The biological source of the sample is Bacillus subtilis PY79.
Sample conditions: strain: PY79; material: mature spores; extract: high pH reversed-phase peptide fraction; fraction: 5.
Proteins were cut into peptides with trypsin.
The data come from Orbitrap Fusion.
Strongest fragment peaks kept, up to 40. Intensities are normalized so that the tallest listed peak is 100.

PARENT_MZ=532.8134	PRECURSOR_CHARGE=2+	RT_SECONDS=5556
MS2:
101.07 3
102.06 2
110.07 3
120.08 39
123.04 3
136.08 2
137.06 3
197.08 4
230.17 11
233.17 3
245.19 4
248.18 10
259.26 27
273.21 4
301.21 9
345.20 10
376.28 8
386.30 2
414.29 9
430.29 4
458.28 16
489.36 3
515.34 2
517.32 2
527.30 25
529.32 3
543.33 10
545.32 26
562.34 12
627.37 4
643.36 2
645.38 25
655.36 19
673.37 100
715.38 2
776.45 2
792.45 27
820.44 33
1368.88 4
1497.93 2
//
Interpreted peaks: 245.19 y(2) +IL; 345.20 b(1) +[TMT6plex]-D; 458.28 b(2) +L; 545.32 b(3) +S; 673.37 b(4) +Q; 820.44 b(5) +F; 527.30 b(3)-H2O; 655.36 b(4)-H2O; 430.29 a(2); 517.32 a(3); 645.38 a(4); 792.45 a(5); 101.07 Imm-Q; 120.08 Imm-F; 230.17 cleaved tag
Peptide call: [TMT6plex]-DLSQFIL, probable
PTMs: a TMT 6/10/11-plex tag on the N-terminus | Formula: C47[13C]4H82N9[15N]O14 | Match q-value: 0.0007 | Taxon: Bacillus subtilis | Precursor neutral mass: 1063.612 Da | Stretches of unproven order: none